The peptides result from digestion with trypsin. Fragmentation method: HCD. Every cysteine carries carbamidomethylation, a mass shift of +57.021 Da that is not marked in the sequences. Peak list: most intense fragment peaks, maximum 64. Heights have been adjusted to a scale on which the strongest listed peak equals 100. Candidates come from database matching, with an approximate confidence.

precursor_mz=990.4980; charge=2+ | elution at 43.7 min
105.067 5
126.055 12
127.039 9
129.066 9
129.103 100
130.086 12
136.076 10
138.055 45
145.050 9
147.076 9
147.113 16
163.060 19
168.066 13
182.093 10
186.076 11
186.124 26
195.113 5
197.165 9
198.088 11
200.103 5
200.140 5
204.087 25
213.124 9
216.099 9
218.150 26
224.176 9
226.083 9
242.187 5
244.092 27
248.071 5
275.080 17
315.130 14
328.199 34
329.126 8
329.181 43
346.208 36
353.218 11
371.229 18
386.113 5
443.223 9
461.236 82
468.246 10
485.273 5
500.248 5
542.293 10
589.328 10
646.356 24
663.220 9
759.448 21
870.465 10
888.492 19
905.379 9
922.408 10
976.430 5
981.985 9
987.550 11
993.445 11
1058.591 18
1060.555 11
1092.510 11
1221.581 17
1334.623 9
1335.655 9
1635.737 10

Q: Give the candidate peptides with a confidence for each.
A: KLENCNYAVELGKN[Deamidated]QAK (0.98)

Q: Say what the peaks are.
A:
| m/z | ion |
|---|---|
| 129.103 | y1-H2O |
| 130.086 | y1-NH3 |
| 136.076 | imm(Y) |
| 147.113 | y1 |
| 186.124 | int(GK) |
| 200.103 | int(QA) |
| 200.140 | y2-H2O |
| 216.099 | int(EN-CO) |
| 218.150 | y2 |
| 224.176 | b2-H2O |
| 226.083 | int(EN-H2O) |
| 242.187 | b2 |
| 244.092 | int(EN) |
| 275.080 | int(NC) |
| 315.130 | int(N[Deamidated]QA) |
| 328.199 | y3-H2O |
| 329.181 | y3-NH3 |
| 346.208 | y3 |
| 353.218 | b3-H2O |
| 371.229 | b3 |
| 443.223 | y4-H2O |
| 461.236 | y4 |
| 468.246 | b4-NH3 |
| 485.273 | b4 |
| 589.328 | y5 |
| 646.356 | y6 |
| 759.448 | y7 |
| 870.465 | y8-H2O |
| 888.492 | y8 |
| 905.379 | b7-NH3 |
| 922.408 | b7 |
| 976.430 | b8-NH3 |
| 981.985 | precursor-NH3++ |
| 987.550 | y9 |
| 993.445 | b8 |
| 1058.591 | y10 |
| 1092.510 | b9 |
| 1334.623 | b11 |

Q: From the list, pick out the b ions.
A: b2, b3, b4, b7, b8, b9 and b11.

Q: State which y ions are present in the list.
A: y1, y2, y3, y4, y5, y6, y7, y8, y9 and y10.